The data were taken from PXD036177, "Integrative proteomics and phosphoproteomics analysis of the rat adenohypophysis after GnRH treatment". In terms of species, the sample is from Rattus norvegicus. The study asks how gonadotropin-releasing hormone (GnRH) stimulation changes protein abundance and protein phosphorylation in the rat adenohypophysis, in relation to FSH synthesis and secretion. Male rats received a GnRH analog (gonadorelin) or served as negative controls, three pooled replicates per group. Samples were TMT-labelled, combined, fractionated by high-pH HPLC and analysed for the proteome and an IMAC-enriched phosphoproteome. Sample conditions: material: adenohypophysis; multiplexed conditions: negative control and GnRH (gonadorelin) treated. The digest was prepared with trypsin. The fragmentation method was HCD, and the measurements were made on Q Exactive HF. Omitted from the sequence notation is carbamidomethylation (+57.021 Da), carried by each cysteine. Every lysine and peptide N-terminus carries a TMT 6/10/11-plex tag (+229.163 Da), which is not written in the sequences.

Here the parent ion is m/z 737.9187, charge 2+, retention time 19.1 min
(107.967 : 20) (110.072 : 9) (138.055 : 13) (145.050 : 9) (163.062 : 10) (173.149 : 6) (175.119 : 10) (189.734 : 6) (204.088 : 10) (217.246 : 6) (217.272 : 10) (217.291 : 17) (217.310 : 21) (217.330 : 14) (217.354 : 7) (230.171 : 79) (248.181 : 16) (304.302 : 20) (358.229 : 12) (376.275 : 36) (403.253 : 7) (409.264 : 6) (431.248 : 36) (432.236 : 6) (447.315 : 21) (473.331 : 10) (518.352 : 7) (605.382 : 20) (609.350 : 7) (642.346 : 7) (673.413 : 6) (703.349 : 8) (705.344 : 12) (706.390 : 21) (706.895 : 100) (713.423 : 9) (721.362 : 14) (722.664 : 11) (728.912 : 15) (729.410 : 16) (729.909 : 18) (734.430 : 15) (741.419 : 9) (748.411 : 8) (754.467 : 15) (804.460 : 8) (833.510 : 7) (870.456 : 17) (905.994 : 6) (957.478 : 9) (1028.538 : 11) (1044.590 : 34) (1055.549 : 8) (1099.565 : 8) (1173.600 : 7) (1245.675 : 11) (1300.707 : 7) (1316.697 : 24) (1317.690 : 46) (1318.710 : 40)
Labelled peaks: y1 +K (376.275); y2 +A (447.315); y3 +A (518.352); y4 +S (605.382); y5 +E (734.430); y6 +V (833.510); y8 +PN (1044.590); b3 +GGS (431.248); b5 +PN (642.346); b6 +V (741.419); b7 +E (870.456); b8 +S (957.478); b9 +A (1028.538); b10 +A (1099.565); a3 (403.253); a6 (713.423); precursor-H2O(2+) (728.912); precursor-NH3(2+) (729.410); tag ion (230.171); precursor-NH3(2+) isotope (729.909)
Possible sequences:
* GGSPNVESAAK [very strong]
Mods: only the fixed ones
Chemical formula: C57[13C]8H109N15[15N]2O21
Mass error: +2.4 ppm
Share of listed intensity explained: 39%
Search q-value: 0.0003
From protein: Guanine nucleotide-binding protein-like 3 (Gnl3, Q811S9)
Species: Rattus norvegicus